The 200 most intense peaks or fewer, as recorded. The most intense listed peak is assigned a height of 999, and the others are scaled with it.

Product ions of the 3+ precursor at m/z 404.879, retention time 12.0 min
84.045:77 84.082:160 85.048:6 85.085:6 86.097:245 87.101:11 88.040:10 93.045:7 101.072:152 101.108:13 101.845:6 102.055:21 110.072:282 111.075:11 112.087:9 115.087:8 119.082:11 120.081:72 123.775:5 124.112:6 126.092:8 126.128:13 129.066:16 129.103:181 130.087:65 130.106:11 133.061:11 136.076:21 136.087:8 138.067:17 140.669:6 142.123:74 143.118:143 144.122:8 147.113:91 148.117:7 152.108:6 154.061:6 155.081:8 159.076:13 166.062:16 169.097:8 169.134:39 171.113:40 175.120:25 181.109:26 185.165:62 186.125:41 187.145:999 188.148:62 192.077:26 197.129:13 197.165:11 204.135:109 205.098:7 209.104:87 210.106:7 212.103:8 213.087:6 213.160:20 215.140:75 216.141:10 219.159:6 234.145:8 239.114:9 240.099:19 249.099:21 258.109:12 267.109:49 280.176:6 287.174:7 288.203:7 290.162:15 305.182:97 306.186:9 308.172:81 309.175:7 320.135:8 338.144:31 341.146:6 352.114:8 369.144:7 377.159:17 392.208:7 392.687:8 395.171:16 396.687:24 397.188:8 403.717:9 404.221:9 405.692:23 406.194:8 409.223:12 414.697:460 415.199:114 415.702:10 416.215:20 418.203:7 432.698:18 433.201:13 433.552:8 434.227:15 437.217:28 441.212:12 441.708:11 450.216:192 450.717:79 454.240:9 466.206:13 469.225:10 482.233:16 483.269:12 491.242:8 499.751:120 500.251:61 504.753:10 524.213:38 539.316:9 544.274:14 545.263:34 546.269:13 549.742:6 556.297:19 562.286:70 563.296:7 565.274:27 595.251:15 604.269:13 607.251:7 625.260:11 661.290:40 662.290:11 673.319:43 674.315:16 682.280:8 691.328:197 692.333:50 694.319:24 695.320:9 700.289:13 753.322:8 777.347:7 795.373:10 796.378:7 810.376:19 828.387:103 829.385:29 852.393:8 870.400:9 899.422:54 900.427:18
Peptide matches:
1. TIVAHEQETGK: 99%
Theoretical neutral mass: 1211.6146 Da | Share of listed intensity explained: 83% | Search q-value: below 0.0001 | From protein: Decapping nuclease RAI1 (RAI1, Q4I613) | Location: 80-90 | Protein's organism: Gibberella zeae | Precursor neutral mass: 1211.615 Da | Order taken from the database: none
Annotation:
147.11 → y1
204.14 → y2
305.18 → y3
434.23 → y4
562.29 → y5
691.33 → y6
828.39 → y7
414.70 → y7^2
899.42 → y8
450.22 → y8^2
499.75 → y9^2
556.30 → y10^2
215.14 → b2
129.10 → y1-18
130.09 → y1-17
186.13 → y2-18
287.17 → y3-18
416.22 → y4-18
209.10 → y4-17^2
544.27 → y5-18
545.26 → y5-17
673.32 → y6-18
810.38 → y7-18
441.21 → y8-18^2
441.71 → y8-17^2
491.24 → y9-17^2
197.13 → b2-18
187.15 → a2
143.12 → int VA-28
159.08 → int TG
171.11 → int VA
185.17 → int IV-28
213.16 → int IV
239.11 → int HE-28
240.10 → int EQ-18
249.10 → int HE-18
258.11 → int EQ
267.11 → int HE
308.17 → int VAH
320.14 → int AHE-18
338.14 → int AHE
377.16 → int HEQ-18
395.17 → int HEQ
437.22 → int VAHE
466.21 → int AHEQ
524.21 → int HEQE
84.05 → imm(E-18)
84.08 → imm(K-17)
86.10 → imm(L/I)
101.07 → imm(Q)
101.11 → imm(K)
102.06 → imm(E)
110.07 → imm(H)
85.05 → imm(E-18)+i
85.09 → imm(K-17)+i
87.10 → imm(L/I)+i
111.08 → imm(H)+i
130.11 → y1-18+i
144.12 → int VA-28+i
148.12 → y1+i
188.15 → a2+i
216.14 → b2+i
306.19 → y3+i
309.18 → int VAH+i
415.20 → y7^2+i
415.70 → y7^2+2i
450.72 → y8^2+i
500.25 → y9^2+i
546.27 → y5-17+i
692.33 → y6+i
829.39 → y7+i
900.43 → y8+i

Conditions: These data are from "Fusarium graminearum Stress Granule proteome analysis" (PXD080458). Sample species: Fusarium graminearum. Sample conditions: extract: stress granule-enriched fraction. The protein sample was treated with trypsin for digestion. Mass spectrometer used: Q Exactive.